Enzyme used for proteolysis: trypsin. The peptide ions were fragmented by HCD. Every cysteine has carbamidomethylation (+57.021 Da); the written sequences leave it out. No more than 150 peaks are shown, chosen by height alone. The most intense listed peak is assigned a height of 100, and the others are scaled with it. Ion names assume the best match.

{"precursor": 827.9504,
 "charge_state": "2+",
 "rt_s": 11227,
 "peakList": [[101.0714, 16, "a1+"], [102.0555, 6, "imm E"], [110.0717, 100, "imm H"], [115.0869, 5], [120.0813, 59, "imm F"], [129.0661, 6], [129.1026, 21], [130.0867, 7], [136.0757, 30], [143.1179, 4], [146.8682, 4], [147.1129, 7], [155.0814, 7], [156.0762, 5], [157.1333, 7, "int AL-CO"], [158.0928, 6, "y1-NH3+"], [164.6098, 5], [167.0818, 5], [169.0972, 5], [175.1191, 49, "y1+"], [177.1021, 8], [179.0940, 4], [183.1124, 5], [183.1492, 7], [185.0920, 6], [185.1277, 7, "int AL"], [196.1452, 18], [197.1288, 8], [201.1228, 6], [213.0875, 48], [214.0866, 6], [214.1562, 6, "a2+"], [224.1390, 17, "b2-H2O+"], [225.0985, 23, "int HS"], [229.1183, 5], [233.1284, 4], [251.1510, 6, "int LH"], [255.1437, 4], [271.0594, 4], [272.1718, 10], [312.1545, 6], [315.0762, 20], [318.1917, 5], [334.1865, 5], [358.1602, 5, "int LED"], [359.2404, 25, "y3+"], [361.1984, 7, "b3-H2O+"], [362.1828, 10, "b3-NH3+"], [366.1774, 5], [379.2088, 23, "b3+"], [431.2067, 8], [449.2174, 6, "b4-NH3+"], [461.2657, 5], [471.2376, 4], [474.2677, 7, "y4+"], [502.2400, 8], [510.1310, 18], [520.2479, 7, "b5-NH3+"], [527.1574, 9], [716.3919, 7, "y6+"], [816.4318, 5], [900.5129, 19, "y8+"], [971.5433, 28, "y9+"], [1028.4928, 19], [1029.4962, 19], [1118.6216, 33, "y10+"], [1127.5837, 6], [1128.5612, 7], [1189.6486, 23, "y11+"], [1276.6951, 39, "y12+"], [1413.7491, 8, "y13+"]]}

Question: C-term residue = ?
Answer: Arginine, symbol R.

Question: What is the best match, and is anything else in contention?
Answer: QLHSAFAALLEDALR
Certainty: very strong, 99%